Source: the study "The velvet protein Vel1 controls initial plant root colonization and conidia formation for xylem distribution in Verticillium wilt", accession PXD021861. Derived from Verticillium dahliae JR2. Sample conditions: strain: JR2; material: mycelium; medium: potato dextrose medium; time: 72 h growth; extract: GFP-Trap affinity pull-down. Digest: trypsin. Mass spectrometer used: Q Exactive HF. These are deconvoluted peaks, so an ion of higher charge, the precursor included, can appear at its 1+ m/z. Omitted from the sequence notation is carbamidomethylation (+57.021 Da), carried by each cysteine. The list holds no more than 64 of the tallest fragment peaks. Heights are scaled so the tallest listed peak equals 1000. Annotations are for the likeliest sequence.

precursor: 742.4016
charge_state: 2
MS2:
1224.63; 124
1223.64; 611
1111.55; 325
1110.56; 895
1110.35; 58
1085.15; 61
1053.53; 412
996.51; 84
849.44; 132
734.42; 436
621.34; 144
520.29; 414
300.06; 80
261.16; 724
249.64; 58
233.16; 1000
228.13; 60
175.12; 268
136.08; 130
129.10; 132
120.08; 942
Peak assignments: y1 at 175.12, y4 at 520.29, y5 at 621.34, y6 at 734.42, y7 at 849.44, y8 at 996.51, y9 at 1053.53, y10 at 1110.56, y11 at 1223.64, b2 at 261.16, a2 at 233.16, int(LGG) at 228.13, imm. F at 120.08
Best hit: LFLGGFDLTPTFR - almost certain, 99%
Precursor error: +1.0 ppm
Explained intensity: 86%
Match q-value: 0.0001
Protein match: Vacuolar protein sorting-associated protein (BJF96_g2286, A0A366NDL5)
Location: 246-258
Species: Verticillium dahliae
Precursor neutral mass: 1482.789 Da
Residues the ladder does not order: L1-F2, P10-F12